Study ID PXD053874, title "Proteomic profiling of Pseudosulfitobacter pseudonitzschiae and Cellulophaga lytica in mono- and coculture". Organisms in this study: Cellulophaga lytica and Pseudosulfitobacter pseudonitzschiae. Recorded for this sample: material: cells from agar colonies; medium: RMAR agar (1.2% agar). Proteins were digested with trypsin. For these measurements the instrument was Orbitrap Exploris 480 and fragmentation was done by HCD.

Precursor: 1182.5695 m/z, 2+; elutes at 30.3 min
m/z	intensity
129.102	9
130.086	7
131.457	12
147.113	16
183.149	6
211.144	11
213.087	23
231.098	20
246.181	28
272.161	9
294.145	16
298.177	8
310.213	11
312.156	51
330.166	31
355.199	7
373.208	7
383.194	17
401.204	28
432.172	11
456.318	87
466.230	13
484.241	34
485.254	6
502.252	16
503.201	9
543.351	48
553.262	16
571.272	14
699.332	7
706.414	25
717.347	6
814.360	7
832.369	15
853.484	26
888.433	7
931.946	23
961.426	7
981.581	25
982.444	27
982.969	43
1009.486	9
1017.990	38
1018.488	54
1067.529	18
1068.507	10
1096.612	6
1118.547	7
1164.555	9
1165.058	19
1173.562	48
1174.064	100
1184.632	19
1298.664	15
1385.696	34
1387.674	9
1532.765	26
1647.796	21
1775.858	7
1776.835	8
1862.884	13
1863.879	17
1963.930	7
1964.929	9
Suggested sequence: ETVATSQDFSDSDKFYSPLVK (99%)
Molecular formula: C105H158N24O38
Explained intensity: 81%
Protein: Dihydrolipoamide acetyltransferase component of pyruvate dehydrogenase complex (Celly_0487, F0R9Z3)
Residues: 118-138
Precursor neutral mass: 2363.124 Da
Residues whose order the peaks leave open: E1-T2, D11-S12, P18-L19
Matched peaks:
147.11: y1
246.18: y2
456.32: y4
543.35: y5
706.41: y6
853.48: y7
981.58: y8
1096.61: y9
1298.66: y11
1385.70: y12
1532.77: y13
1647.80: y14
1775.86: y15
888.43: y15²⁺
1862.88: y16
931.95: y16²⁺
1963.93: y17
1017.99: y18²⁺
1067.53: y19²⁺
231.10: b2
330.17: b3
401.20: b4
502.25: b5
717.35: b7
832.37: b8
129.10: y1-H2O
130.09: y1-NH3
213.09: b2-H2O
312.16: b3-H2O
383.19: b4-H2O
484.24: b5-H2O
571.27: b6-H2O
699.33: b7-H2O
814.36: b8-H2O
961.43: b9-H2O
373.21: a4
1173.56: prec-H2O²⁺
1174.06: prec-NH3²⁺
183.15: internal PL-CO
211.14: internal PL
272.16: internal TVA
298.18: internal SPL
310.21: internal PLV
432.17: internal TSQD
1018.49: y18²⁺ M+1
1863.88: y16 M+1
1964.93: y17 M+1